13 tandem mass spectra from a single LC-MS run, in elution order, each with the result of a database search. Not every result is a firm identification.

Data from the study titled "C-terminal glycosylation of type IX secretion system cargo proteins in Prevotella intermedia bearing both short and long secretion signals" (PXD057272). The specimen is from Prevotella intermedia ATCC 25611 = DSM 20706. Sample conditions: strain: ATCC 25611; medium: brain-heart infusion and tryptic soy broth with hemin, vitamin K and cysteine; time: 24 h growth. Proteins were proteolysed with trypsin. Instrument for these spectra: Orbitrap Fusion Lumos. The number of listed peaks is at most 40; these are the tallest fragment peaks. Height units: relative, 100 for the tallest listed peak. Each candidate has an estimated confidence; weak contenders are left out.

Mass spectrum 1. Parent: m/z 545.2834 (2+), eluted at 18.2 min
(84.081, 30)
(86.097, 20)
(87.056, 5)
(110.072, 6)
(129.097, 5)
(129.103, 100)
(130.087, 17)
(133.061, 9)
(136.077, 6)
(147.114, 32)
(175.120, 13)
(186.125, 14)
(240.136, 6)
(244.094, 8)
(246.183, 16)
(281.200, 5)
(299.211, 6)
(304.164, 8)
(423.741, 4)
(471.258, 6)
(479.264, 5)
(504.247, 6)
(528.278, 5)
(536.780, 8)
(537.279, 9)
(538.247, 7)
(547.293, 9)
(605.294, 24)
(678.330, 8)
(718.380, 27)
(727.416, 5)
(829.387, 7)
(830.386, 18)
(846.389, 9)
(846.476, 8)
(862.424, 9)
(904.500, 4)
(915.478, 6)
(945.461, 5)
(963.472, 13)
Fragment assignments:
175.120 → y(1) +R
304.164 → y(2) +E
504.247 → y(4) +AE
605.294 → y(5) +T
718.380 → y(6) +L
846.476 → y(7) +K
423.741 → y(7)^2
244.094 → b(2) +DQ
84.081 → immonium K-NH3
86.097 → immonium L/I
What it could be:
* DQKLTAEER (prob. 90%)
Monoisotopic mass: 1088.5462 Da | Residues whose order the peaks leave open: D1-Q2, A6-E7
Probable second peptide in the scan: KTTGDVEDVK/2 at m/z 546.28, with y(1) 147.114, y(2) 246.183, b(8) 846.389, y(8) 862.424, b(9) 945.461, y(9) 963.472

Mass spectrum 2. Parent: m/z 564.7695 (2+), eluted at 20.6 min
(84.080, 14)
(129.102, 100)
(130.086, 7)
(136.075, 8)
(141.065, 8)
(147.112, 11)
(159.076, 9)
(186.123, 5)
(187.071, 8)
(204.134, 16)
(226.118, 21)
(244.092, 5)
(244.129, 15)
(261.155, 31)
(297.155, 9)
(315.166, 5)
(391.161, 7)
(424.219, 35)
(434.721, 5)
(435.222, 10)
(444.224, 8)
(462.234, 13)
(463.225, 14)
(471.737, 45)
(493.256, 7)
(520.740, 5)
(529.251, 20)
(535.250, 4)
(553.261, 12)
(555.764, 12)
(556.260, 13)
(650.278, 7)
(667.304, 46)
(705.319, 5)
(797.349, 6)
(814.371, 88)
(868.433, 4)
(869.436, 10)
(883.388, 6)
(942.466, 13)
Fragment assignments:
147.112 → y(1) +K
204.134 → y(2) +G
129.102 → y(1)-H2O
130.086 → y(1)-NH3
186.123 → y(2)-H2O
315.166 → y(3)-H2O
705.319 → y(6)-H2O
226.118 → b(2)-NH3
555.764 → p-H2O^2
556.260 → p-NH3^2
84.080 → immonium K-NH3
136.075 → immonium Y
What it could be:
* KNYDFQEGK (prob. 65%)
* FNGASIDYNK (prob. 5%)
More than one sequence is compatible with the scan.

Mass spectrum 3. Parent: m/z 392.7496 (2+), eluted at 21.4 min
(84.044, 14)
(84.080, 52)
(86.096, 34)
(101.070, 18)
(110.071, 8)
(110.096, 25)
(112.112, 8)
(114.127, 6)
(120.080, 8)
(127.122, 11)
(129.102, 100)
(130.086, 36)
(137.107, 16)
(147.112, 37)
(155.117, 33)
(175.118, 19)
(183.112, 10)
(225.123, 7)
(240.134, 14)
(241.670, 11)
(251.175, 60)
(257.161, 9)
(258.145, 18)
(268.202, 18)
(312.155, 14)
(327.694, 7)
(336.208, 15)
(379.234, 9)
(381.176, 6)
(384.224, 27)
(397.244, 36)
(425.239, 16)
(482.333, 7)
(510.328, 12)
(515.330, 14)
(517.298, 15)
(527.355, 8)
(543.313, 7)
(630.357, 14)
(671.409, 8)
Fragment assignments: no assignments
What it could be: unassigned

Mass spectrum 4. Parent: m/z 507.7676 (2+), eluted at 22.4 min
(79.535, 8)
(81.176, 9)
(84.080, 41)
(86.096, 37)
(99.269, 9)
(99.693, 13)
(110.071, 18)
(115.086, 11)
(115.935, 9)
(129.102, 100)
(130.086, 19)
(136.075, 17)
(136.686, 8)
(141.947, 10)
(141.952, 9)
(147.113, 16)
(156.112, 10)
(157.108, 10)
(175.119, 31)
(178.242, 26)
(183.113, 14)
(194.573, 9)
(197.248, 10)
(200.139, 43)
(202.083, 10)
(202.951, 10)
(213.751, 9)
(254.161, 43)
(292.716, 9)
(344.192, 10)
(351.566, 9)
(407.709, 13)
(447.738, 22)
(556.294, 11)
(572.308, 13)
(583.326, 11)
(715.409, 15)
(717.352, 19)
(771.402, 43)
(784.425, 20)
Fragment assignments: no assignments
What it could be: unknown

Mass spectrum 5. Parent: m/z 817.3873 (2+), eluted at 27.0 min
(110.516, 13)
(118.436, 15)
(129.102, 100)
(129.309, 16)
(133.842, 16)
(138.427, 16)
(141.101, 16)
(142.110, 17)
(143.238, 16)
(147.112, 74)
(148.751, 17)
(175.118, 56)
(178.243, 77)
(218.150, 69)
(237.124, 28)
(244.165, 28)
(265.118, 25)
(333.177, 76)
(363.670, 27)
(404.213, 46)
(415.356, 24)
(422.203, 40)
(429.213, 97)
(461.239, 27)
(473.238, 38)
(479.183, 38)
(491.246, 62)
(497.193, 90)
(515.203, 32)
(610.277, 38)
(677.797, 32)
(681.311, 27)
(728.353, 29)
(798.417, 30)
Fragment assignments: no assignments
What it could be: not identified

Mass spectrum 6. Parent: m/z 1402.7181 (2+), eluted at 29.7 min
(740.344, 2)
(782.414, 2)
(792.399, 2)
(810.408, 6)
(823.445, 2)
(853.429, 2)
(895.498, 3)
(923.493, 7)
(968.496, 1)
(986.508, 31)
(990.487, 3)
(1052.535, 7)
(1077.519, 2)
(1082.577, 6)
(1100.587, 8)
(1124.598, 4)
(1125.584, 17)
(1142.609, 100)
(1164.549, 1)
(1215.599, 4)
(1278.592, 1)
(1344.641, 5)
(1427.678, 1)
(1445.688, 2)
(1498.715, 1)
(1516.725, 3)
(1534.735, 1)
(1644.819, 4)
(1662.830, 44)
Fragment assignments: no assignments
What it could be: no reliable match

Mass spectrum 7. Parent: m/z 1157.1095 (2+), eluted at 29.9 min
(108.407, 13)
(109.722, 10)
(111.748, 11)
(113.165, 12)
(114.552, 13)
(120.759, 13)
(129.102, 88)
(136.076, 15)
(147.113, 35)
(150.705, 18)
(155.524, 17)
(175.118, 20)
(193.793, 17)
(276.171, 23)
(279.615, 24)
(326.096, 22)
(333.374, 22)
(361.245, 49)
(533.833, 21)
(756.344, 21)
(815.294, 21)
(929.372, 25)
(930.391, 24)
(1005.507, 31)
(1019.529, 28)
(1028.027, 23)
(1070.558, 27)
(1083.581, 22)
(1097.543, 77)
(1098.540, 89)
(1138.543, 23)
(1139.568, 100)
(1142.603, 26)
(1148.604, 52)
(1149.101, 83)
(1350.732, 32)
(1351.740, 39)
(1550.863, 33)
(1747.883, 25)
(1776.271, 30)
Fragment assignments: no assignments
What it could be: unassigned

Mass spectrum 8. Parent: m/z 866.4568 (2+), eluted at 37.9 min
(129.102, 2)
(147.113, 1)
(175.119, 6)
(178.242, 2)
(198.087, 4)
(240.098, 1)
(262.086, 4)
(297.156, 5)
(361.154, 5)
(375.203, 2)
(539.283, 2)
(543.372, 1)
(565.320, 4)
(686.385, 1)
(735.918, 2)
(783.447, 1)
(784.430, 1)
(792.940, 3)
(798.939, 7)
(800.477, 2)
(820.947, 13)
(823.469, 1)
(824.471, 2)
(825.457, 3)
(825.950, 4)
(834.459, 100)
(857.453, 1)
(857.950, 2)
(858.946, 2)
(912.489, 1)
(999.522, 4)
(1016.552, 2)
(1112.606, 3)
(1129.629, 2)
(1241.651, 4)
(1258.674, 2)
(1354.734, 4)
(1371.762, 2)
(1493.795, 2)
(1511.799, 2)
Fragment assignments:
175.119 → y(1) +R
543.372 → y(4) +IVR
800.477 → y(6) +QE
1016.552 → y(8) +SE
1129.629 → y(9) +L
565.320 → y(9)^2
1258.674 → y(10) +E
1371.762 → y(11) +L
686.385 → y(11)^2
735.918 → y(12)^2 +V
792.940 → y(13)^2 +N
262.086 → b(2) +M[+15.9949]N
361.154 → b(3) +V
783.447 → y(6)-NH3
912.489 → y(7)-NH3
999.522 → y(8)-NH3
1112.606 → y(9)-NH3
1241.651 → y(10)-NH3
1354.734 → y(11)-NH3
784.430 → y(13)-NH3^2
198.087 → b(2)-CH4SO
297.156 → b(3)-CH4SO
539.283 → b(5)-CH4SO
1493.795 → b(13)-CH4SO
834.459 → p-CH4SO^2
857.453 → p-H2O^2
857.950 → p-NH3^2
What it could be:
* M[+15.9949]NVLELSEQEIVRR (prob. 99%)
Monoisotopic mass: 1730.8985 Da | Residues whose order the peaks leave open: S7-E8, Q9-E10, I11-R13

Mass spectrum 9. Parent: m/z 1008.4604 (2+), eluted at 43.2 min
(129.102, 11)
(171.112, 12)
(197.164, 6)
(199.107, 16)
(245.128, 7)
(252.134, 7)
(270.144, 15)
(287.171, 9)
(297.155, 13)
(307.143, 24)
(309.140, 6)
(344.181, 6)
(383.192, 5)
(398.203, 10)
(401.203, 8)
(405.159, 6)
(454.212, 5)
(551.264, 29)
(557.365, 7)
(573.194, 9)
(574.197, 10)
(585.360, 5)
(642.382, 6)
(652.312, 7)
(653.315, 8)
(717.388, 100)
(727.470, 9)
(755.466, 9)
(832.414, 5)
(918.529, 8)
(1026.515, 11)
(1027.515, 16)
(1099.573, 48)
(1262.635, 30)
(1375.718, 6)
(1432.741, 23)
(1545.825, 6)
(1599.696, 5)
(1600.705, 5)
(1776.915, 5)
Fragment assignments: no assignments
What it could be: no reliable match
Several fragments fit a peptide of similar m/z: KITELGIYPAVDPLGSTSR/2 at m/z 1009.05, with b(5) 585.360, b(6) 642.382, y(7) 717.388, b(7) 755.466, y(8) 832.414, b(8) 918.529, y(11) 1099.573, y(12) 1262.635, y(13) 1375.718, y(14) 1432.741, y(15) 1545.825

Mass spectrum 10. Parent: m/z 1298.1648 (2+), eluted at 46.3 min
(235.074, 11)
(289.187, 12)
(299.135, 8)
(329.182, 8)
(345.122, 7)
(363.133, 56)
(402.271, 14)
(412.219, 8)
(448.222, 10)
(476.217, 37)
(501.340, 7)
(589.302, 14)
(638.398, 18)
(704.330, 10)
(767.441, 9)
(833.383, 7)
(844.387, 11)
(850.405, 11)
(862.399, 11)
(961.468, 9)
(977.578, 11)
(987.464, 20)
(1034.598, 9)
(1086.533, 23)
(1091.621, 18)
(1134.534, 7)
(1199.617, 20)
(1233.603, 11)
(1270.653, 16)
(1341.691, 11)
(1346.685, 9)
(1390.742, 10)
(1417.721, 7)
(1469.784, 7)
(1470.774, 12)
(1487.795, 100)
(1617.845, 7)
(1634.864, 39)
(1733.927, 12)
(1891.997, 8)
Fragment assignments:
289.187 → y(3) +AAK
402.271 → y(4) +I
501.340 → y(5) +V
638.398 → y(6) +H
767.441 → y(7) +E
977.578 → y(9) +PL
1034.598 → y(10) +G
1091.621 → y(11) +G
1390.742 → y(14) +GNQ
1487.795 → y(15) +P
1634.864 → y(16) +F
1733.927 → y(17) +V
1891.997 → y(19) +SA
235.074 → b(2) +M[+15.9949]S
363.133 → b(3) +Q
476.217 → b(4) +L
589.302 → b(5) +L
704.330 → b(6) +D
862.399 → b(8) +SA
961.468 → b(9) +V
1469.784 → y(15)-H2O
1470.774 → y(15)-NH3
1617.845 → y(16)-NH3
299.135 → b(3)-CH4SO
345.122 → b(3)-H2O
412.219 → b(4)-CH4SO
844.387 → b(8)-H2O
448.222 → a(4)
329.182 → internal SQL
What it could be:
* M[+15.9949]SQLLDSAVFPGNQGGPLEHVIAAK (prob. 99%)
Monoisotopic mass: 2594.3163 Da | Residues whose order the peaks leave open: M1-S2, S7-A8, G12-Q14, P17-L18, A23-K25

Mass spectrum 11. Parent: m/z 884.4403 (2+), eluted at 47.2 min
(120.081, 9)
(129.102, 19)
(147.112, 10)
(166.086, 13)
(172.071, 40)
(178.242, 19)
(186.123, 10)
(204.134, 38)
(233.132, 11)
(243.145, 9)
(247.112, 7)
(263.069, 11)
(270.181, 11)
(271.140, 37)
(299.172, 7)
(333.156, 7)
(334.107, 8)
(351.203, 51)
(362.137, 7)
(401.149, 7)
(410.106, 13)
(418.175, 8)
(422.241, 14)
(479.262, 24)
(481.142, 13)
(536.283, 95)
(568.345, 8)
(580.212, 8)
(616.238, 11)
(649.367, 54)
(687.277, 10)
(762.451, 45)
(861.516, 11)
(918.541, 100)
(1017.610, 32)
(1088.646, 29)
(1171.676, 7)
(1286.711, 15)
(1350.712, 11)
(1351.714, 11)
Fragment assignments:
147.112 → y(1) +K
204.134 → y(2) +G
351.203 → y(3) +F
422.241 → y(4) +A
479.262 → y(5) +G
536.283 → y(6) +G
649.367 → y(7) +I
762.451 → y(8) +I
861.516 → y(9) +V
918.541 → y(10) +G
1017.610 → y(11) +V
1088.646 → y(12) +A
1350.712 → y(14) +DM[+15.9949]
172.071 → b(2) +GN
271.140 → b(3) +V
418.175 → b(4) +M[+15.9949]
129.102 → y(1)-H2O
186.123 → y(2)-H2O
1171.676 → y(13)-CH4SO
1286.711 → y(14)-CH4SO
401.149 → b(4)-NH3
616.238 → b(6)-CH4SO
687.277 → b(7)-CH4SO
243.145 → a(3)
247.112 → internal VM[+15.9949]
263.069 → internal M[+15.9949]D
270.181 → internal GVI
299.172 → internal IGGA
333.156 → internal GGAF
334.107 → internal DM[+15.9949]A
362.137 → internal VM[+15.9949]D
410.106 → internal M[+15.9949]DM[+15.9949]
481.142 → internal M[+15.9949]DM[+15.9949]A
120.081 → immonium F
1351.714 → y(14) M+1
What it could be:
* GNVM[+15.9949]DM[+15.9949]AVGVIIGGAFGK (prob. 99%)
Monoisotopic mass: 1766.8695 Da | Residues whose order the peaks leave open: G1-N2, D5-M6

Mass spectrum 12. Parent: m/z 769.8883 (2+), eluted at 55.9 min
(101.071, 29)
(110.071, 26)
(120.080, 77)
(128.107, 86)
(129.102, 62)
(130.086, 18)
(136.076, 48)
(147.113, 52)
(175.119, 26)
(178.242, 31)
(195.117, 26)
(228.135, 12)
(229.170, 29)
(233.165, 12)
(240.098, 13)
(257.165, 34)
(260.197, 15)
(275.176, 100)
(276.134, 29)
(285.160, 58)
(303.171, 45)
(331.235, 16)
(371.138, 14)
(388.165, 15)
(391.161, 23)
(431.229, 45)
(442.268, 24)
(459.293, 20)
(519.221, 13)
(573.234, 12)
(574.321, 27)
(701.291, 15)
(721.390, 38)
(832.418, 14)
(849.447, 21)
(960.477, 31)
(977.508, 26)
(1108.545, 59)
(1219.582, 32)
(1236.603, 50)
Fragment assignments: no assignments
What it could be: not identified

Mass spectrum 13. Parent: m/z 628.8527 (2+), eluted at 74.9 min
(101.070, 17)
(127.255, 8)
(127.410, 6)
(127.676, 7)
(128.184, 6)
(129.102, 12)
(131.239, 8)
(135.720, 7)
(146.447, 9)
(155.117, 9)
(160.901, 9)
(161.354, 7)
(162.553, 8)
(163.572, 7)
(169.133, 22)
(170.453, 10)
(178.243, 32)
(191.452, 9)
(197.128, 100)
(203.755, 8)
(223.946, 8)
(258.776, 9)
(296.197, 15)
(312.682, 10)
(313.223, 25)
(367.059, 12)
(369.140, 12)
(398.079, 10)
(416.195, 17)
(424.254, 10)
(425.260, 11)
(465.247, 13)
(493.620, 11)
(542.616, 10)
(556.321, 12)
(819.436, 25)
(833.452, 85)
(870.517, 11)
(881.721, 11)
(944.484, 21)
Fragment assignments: no assignments
What it could be: no peptide assigned